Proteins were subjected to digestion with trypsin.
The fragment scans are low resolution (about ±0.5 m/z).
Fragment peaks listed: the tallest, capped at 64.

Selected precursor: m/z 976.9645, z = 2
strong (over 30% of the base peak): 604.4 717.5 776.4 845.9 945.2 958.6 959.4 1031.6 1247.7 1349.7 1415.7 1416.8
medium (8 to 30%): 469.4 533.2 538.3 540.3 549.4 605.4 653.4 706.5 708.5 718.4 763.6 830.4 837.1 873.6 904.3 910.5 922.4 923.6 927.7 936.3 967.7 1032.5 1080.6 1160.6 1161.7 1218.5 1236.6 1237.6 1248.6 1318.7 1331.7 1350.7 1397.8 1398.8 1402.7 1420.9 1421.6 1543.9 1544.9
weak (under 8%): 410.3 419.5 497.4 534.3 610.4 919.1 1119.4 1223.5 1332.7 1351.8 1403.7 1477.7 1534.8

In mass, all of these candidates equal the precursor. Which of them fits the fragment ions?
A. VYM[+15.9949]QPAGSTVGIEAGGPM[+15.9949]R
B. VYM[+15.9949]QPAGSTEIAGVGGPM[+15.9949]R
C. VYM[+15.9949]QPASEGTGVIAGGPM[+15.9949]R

Answer: C
Counting the matched b and y ions gives 18 for A, 18 for B and 24 for C.

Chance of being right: 0.99
Fragment annotation: 410.3 b3; 533.2 y5; 534.3 y5 isotope; 538.3 b4; 604.4 y6; 605.4 y6 isotope; 706.5 b6; 708.5 y15²⁺; 717.5 y7; 718.4 y7 isotope; 763.6 y16-H2O²⁺; 776.4 b7-NH3; 845.9 y17²⁺; 873.6 y9; 922.4 b8; 923.6 b8 isotope; 927.7 y18²⁺; 1031.6 y11; 1032.5 y11 isotope; 1080.6 b10; 1119.4 b11-H2O; 1160.6 y12; 1161.7 y12 isotope; 1218.5 b12-H2O; 1236.6 b12; 1237.6 b12 isotope; 1247.7 y13; 1248.6 y13 isotope; 1318.7 y14; 1331.7 b13-H2O; 1349.7 b13; 1350.7 b13 isotope; 1397.8 y15-H2O; 1398.8 y15-NH3; 1402.7 b14-H2O; 1415.7 y15; 1416.8 y15 isotope; 1420.9 b14; 1477.7 b15; 1534.8 b16; 1543.9 y16; 1544.9 y16 isotope